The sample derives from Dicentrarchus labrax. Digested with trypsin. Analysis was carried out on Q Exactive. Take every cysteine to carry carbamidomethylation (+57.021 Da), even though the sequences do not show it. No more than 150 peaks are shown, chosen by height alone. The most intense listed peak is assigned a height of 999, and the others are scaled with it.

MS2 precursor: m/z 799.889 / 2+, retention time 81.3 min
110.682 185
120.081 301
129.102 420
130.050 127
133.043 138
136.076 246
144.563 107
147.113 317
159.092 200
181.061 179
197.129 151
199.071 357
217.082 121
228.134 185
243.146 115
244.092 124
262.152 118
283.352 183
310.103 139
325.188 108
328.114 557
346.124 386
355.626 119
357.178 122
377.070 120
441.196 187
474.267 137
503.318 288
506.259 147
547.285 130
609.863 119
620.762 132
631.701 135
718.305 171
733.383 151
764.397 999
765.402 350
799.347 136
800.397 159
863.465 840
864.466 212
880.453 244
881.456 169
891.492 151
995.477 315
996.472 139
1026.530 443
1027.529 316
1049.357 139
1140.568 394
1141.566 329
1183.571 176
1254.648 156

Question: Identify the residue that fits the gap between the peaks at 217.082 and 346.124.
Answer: Gap of 129.042 observed, consistent with residue mass 129.043 for glutamate (E).

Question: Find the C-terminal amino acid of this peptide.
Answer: That is lysine (K).

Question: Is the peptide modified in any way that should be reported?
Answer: No, none.

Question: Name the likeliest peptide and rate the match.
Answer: ESELNYVTCGSLVK
Estimated confidence: 0.99

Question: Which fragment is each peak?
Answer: 764.397 y7, 863.465 y8, 328.114 b3-H2O, 1026.530 y9, 129.102 y1-H2O, 1140.568 y10, 346.124 b3, 199.071 b2-H2O, 765.402 y7 13C, 1141.566 y10 13C, 147.113 y1, 1027.529 y9 13C, 503.318 y5, 136.076 immonium Y, 864.466 y8 13C, 441.196 b4-H2O, 228.134 internal LN, 718.305 b6-H2O, 133.043 immonium C(cam), 357.178 internal ELN, 217.082 b2

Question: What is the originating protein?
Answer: MIR domain-containing protein (sdf2l1, A0A8C4IP12), residues 27 to 40.

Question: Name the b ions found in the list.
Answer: b2 and b3.